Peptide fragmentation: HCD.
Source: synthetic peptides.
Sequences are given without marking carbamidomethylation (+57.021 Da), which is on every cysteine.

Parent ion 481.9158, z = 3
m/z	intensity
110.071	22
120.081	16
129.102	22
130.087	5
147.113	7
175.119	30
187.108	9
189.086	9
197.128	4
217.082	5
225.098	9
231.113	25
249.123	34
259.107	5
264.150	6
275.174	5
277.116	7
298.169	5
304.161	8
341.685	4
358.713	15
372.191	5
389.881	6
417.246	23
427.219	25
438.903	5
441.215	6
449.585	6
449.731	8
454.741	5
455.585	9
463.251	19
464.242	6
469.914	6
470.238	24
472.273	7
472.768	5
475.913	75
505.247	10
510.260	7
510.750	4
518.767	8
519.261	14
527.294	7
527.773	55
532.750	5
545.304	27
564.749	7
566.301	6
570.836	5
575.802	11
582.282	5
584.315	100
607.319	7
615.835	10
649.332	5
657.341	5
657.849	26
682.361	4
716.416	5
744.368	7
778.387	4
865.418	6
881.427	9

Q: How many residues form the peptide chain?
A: 11 residues.

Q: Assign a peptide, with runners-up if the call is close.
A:
1) EFIERSHQIER | very high

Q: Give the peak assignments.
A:
ion	m/z
y1	175.119
y2	304.161
y3	417.246
y4	545.304
y5	682.361
y5²⁺	341.685
y7²⁺	463.251
y8²⁺	527.773
y9²⁺	584.315
y9³⁺	389.881
y10²⁺	657.849
y10³⁺	438.903
b2	277.116
y4-H2O	527.294
y4-H2O²⁺	264.150
y7-NH3²⁺	454.741
y8-H2O²⁺	518.767
y8-NH3²⁺	519.261
y9-NH3²⁺	575.802
y10-NH3²⁺	649.332
b2-H2O	259.107
b3-H2O	372.191
b5-H2O	657.341
b6-H2O	744.368
b7-H2O	881.427
b7-H2O²⁺	441.215
b8-H2O²⁺	505.247
a2	249.123
prec-H2O³⁺	475.913
internal SH	225.098
H immonium	110.071
F immonium	120.081